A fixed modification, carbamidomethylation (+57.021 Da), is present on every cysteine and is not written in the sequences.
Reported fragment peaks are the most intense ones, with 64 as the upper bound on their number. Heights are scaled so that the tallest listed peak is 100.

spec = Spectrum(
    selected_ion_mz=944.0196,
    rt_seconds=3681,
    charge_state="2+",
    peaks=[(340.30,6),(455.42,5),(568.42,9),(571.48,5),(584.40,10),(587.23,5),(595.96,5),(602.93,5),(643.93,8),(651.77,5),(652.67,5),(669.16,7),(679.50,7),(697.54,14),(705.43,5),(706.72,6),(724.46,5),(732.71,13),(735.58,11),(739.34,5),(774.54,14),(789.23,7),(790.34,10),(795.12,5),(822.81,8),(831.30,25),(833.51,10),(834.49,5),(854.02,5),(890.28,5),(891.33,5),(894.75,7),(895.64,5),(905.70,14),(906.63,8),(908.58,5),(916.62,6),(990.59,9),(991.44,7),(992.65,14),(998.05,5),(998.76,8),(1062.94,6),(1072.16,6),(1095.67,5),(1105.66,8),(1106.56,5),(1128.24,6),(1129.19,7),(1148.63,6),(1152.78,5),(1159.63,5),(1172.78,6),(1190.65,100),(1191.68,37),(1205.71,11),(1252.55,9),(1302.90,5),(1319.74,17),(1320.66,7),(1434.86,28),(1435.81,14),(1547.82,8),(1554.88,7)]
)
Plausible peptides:
1. ILLLDEPTSGLDSVTSVK, 0.99
Calculated mass: 1886.0248 Da
Precursor mass error: -0.1 ppm
Intensity explained: 55%
Protein: ABC transporter (TCDM_08166, V5D8T8)
Neutral mass: 1886.025 Da
Order not shown by the fragments: P7-T8, G10-L11, D12-T15, S16-K18
Peak labels: 340.30 [b3], 568.42 [b5], 595.96 [y12^2+], 679.50 [b6-18], 697.54 [b6], 735.58 [y7], 774.54 [y15^2+], 831.30 [y16^2+], 905.70 [y9], 906.63 [y9 iso1], 992.65 [y10], 1152.78 [b11], 1172.78 [y12-18], 1190.65 [y12], 1191.68 [y12 iso1], 1302.90 [y13-17], 1319.74 [y13], 1320.66 [y13 iso1], 1434.86 [y14], 1547.82 [y15], 1554.88 [b15]

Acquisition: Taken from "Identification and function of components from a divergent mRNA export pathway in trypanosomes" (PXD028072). Species: Trypanosoma cruzi Dm28c. Sample conditions: strain: Dm28c; genotype: wild type. Proteins were cut into peptides with trypsin. Tandem mass spectra were obtained on LTQ Orbitrap XL ETD. Fragment masses are of low resolution, good to about 0.5 m/z.